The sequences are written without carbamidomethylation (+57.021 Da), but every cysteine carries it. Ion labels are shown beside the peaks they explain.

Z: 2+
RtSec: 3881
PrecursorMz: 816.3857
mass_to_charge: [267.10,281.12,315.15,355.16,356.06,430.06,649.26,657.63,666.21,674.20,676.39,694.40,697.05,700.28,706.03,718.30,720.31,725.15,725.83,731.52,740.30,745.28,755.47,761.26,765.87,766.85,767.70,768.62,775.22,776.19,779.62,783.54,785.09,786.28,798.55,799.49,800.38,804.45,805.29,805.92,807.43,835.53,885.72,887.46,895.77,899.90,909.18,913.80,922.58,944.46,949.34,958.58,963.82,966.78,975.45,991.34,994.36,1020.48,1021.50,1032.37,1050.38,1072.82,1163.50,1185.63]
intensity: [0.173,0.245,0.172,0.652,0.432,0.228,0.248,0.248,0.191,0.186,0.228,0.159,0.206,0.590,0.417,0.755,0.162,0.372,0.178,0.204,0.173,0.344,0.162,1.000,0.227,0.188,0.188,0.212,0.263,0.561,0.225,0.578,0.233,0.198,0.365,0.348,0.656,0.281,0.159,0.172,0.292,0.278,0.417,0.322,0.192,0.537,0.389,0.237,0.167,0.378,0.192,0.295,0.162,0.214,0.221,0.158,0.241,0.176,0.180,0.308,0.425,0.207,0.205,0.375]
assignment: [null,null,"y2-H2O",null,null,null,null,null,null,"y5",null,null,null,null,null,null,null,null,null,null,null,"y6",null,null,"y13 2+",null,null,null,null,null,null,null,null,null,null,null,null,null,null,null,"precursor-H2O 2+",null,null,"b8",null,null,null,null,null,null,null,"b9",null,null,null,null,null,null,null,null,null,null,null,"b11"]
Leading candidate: TGKQEDDLANINQW, probability 0.70

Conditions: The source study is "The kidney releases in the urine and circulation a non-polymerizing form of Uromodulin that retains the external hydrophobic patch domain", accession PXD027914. Species sampled: Homo sapiens. Sample conditions: method: Orbitrap Fusion Lumos, chymotrypsin digest, CID. Enzyme used for proteolysis: chymotrypsin. Precursors were fragmented using CID. Fragment tolerance: 0.5 m/z.